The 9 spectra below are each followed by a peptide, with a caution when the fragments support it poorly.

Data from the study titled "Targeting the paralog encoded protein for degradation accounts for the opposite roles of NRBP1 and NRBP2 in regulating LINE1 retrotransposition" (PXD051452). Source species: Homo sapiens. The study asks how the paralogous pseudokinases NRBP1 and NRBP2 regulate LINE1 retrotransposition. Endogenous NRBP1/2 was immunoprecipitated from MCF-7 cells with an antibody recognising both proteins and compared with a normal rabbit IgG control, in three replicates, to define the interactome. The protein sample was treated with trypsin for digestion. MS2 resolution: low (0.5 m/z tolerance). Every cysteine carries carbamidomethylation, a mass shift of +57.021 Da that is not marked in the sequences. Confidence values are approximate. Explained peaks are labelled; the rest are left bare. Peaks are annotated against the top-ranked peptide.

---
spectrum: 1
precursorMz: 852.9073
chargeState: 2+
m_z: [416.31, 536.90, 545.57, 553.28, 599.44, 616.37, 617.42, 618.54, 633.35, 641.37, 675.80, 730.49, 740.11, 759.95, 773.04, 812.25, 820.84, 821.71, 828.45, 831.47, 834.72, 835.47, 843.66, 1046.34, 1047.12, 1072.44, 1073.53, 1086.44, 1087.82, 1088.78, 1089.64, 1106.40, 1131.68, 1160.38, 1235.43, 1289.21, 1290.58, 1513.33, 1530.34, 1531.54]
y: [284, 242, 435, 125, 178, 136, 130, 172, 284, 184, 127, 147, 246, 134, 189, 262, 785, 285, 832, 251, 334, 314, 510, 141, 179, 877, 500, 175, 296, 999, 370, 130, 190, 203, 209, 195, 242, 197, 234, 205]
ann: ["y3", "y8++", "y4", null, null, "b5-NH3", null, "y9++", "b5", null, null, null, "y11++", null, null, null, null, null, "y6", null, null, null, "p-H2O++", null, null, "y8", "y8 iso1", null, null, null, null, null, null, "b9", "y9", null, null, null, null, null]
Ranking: {"LLENM(+31.99)PM(+15.99)PWEQIR": "85%", "another sequence or form": "15%"}

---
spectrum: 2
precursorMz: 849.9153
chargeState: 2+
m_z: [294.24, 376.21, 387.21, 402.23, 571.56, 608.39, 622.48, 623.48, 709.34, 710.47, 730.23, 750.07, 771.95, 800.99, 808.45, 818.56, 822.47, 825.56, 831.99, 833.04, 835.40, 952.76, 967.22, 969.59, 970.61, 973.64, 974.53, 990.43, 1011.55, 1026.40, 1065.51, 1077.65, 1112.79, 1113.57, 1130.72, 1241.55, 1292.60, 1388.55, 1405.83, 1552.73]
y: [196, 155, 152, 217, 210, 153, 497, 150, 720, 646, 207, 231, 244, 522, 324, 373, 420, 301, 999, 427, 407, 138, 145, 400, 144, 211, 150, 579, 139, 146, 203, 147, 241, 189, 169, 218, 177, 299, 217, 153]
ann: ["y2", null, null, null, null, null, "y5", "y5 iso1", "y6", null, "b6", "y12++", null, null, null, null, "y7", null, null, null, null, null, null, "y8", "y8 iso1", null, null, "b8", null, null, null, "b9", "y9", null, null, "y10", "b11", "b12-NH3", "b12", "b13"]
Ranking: {"AEQEEE(+14.02)FISNTLFK": "80%", "AEQEE(+14.02)EFISNTLFK": "5%"}
The fragments leave the site open.

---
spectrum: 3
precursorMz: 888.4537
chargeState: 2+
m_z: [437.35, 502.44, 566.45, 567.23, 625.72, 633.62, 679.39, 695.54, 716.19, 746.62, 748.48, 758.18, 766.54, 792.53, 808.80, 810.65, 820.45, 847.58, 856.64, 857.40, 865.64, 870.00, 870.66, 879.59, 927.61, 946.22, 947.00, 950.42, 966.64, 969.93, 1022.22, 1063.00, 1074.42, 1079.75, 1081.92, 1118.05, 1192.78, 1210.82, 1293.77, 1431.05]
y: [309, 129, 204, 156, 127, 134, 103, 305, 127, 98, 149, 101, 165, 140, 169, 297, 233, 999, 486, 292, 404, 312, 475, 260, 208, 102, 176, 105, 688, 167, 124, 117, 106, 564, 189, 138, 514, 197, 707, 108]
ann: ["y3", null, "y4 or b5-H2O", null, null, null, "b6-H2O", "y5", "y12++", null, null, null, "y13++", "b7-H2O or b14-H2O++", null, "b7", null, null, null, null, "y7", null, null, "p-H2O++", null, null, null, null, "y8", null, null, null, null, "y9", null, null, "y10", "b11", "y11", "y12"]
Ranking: {"(+26.02)-M(+15.99)ATHTLITGLEEYVR": "85%", "another sequence or form": "15%"}

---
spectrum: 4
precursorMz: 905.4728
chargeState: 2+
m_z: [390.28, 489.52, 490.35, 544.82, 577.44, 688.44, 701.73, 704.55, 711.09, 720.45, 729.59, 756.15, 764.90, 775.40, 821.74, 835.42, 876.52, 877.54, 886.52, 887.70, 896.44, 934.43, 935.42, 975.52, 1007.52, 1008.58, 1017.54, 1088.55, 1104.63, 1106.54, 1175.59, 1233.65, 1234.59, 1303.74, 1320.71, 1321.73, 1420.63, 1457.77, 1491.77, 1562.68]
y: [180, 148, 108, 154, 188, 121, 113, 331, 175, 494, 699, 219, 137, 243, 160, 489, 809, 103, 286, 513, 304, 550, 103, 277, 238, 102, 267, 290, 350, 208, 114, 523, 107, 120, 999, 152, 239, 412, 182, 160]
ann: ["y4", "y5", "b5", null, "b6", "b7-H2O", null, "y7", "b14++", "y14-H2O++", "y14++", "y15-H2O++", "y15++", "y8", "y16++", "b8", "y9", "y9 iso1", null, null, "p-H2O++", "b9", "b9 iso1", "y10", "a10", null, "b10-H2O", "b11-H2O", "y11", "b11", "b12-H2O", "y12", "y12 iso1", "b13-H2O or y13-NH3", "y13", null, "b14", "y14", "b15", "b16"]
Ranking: {"(+26.02)-AALAHSEEVTASQVAATK": "65%", "another sequence or form": "35%"}

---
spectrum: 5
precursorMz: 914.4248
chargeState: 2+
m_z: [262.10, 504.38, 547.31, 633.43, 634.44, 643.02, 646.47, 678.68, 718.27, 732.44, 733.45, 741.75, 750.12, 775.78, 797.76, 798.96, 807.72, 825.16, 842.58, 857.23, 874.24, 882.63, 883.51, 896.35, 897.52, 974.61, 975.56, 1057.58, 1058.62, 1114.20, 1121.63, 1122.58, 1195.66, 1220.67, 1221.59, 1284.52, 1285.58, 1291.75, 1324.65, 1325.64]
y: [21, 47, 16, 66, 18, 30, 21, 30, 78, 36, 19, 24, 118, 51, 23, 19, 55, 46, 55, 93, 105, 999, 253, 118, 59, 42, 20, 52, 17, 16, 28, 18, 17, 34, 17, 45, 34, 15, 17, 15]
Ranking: none found

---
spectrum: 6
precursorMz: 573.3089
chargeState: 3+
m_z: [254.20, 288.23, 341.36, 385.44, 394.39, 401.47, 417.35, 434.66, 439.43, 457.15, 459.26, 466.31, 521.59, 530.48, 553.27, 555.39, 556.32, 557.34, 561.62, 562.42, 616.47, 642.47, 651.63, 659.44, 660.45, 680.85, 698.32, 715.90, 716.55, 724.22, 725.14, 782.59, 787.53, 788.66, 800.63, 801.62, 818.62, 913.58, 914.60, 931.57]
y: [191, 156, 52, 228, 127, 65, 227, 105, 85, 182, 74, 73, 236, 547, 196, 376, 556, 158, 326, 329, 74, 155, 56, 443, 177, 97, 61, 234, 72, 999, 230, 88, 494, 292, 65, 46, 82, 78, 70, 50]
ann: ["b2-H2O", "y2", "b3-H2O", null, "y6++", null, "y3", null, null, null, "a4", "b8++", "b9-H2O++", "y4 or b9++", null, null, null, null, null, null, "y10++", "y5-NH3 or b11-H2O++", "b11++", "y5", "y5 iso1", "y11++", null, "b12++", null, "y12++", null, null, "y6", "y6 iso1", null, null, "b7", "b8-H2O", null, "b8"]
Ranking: {"(+42.01)-TQSKPFSIQELELR": "80%", "another sequence or form": "20%"}

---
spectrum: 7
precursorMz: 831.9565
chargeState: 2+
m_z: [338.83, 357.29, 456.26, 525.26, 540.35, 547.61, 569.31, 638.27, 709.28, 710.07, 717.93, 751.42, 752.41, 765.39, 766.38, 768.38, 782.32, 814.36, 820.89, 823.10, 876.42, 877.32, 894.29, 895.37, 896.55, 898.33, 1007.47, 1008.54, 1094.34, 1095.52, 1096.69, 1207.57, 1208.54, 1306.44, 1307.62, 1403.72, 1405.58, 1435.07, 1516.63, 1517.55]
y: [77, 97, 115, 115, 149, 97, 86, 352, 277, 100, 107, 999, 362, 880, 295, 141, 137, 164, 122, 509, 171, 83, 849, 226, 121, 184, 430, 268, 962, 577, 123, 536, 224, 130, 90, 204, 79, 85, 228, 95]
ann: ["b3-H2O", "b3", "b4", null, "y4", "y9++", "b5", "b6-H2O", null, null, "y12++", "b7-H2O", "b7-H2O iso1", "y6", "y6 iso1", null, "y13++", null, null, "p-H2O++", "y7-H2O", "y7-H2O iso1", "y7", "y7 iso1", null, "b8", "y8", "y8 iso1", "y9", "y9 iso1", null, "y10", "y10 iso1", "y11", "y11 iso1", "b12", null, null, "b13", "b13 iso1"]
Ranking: {"VEQVLSLEPQHE(+14.02)LK": "90%"}

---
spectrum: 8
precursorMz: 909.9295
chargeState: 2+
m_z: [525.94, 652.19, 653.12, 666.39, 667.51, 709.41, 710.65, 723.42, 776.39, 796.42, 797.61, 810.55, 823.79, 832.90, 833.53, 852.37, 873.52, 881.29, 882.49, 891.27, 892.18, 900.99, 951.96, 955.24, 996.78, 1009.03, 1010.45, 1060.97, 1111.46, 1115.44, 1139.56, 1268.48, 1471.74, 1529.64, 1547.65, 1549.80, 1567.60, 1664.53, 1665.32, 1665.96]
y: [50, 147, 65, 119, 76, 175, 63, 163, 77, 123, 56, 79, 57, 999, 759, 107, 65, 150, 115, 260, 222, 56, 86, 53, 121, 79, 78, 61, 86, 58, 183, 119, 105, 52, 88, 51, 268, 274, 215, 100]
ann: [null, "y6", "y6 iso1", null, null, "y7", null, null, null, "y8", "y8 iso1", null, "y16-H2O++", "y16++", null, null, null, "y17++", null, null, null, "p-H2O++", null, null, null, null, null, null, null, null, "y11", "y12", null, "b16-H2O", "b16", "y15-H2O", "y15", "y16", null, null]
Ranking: {"GPPPTTEE(+14.02)EASGPPGEPR": "35%", "GPPPTTEEEASGPPGE(+14.02)PR": "25%", "GPPPTTEEE(+14.02)ASGPPGEPR": "20%", "another sequence or form": "20%"}
The fragments leave the site open.

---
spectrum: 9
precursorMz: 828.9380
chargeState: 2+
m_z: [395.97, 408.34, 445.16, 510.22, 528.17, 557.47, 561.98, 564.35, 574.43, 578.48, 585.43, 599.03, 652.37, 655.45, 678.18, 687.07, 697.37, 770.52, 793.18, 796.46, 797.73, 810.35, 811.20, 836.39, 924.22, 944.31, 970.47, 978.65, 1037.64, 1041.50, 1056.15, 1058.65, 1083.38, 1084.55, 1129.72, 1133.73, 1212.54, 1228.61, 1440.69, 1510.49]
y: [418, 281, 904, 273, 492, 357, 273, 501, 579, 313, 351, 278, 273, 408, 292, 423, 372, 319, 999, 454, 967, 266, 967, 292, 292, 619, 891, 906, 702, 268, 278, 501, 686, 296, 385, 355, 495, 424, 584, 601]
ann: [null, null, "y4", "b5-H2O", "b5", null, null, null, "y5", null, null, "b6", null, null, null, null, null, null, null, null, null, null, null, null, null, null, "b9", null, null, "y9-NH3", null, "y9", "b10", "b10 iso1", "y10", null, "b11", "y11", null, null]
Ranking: {"AEVEVADE(+14.02)LLENLAK": "75%", "AEVEVAD(+14.02)ELLENLAK": "10%", "another sequence or form": "15%"}
The fragments leave the site open.